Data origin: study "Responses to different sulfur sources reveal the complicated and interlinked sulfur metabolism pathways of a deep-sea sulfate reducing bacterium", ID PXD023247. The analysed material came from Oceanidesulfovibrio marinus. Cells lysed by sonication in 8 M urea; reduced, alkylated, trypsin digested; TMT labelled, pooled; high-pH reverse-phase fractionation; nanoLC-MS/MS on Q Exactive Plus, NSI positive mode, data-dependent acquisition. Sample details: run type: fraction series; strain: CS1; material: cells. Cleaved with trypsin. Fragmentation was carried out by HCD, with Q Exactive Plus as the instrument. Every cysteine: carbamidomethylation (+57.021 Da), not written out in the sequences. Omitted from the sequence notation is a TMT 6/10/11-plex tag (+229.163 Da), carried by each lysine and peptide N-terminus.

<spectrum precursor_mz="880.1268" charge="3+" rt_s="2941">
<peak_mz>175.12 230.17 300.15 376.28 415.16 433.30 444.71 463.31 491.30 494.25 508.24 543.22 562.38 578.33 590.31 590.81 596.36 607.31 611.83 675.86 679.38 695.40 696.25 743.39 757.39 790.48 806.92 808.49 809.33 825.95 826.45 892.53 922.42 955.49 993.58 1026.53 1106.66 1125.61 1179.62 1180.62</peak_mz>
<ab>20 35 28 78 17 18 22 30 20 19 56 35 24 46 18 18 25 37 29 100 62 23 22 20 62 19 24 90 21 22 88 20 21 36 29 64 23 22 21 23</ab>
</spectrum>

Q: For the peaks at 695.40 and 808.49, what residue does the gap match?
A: The spacing of 113.09 matches leucine or isoleucine (L/I), whose residue mass is 113.08.

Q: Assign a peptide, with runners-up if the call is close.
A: AHVGTIPGMEQYVAEFTSDK (secure, 99%)

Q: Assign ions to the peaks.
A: 376.28 y1, 491.30 y2, 578.33 y3, 679.38 y4, 826.45 y5, 955.49 y6, 1026.53 y7, 1125.61 y8, 695.40 b5, 808.49 b6, 611.83 b10^2+, 675.86 b11^2+, 757.39 b12^2+, 806.92 b13^2+, 790.48 b6-18, 300.15 VAE internal, 415.16 PGME internal, 543.22 PGMEQ internal, 230.17 tag ion

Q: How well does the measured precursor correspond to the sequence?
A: With a calculated m/z of 880.1244, the error comes to +2.7 ppm.

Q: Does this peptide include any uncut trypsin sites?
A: No, none.

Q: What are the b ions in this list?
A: b5, b6, b10, b11, b12 and b13.